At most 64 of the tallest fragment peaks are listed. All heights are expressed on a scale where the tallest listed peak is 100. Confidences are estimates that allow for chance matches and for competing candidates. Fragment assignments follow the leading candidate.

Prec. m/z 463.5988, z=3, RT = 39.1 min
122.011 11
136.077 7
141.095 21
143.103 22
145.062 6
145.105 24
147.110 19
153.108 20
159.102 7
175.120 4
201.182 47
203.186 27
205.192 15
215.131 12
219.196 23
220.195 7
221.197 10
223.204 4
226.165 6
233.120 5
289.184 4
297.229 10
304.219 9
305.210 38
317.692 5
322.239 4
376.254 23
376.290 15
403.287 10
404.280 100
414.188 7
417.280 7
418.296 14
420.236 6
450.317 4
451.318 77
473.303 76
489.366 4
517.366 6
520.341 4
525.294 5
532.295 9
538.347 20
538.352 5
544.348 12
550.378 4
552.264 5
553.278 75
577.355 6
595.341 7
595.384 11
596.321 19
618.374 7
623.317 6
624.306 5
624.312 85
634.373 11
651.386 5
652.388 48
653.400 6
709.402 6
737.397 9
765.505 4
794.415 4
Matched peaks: 451.318: y1; 226.165: y1++; 538.352: y2; 652.388: y4; 404.280: b1; 553.278: b2; 624.312: b3; 737.397: b4; 794.415: b5; 520.341: y2-H2O; 577.355: y3-H2O; 289.184: y3-H2O++; 634.373: y4-H2O; 317.692: y4-H2O++; 376.290: a1; 596.321: a3; 709.402: a4; 145.062: int GS; 305.210: tag ion
Best match: (itraq8)-VC(mmts)ALGGSK(itraq8)
Probability correct: 0.99
Modified residues: an iTRAQ 8-plex tag on the N-terminus, methylthio (MMTS) blocking on C2 and an iTRAQ 8-plex tag on K8; Molecular formula: C45[13C]14H105N15[15N]2O16S2; Species: Homo sapiens; Measured neutral mass: 1387.775 Da

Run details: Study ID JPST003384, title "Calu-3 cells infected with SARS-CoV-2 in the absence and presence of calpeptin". The biological material was derived from Homo sapiens. Conditions of this sample: strain: Calu-3; material: cells. Protease used: trypsin. Which instrument? TripleTOF 5600.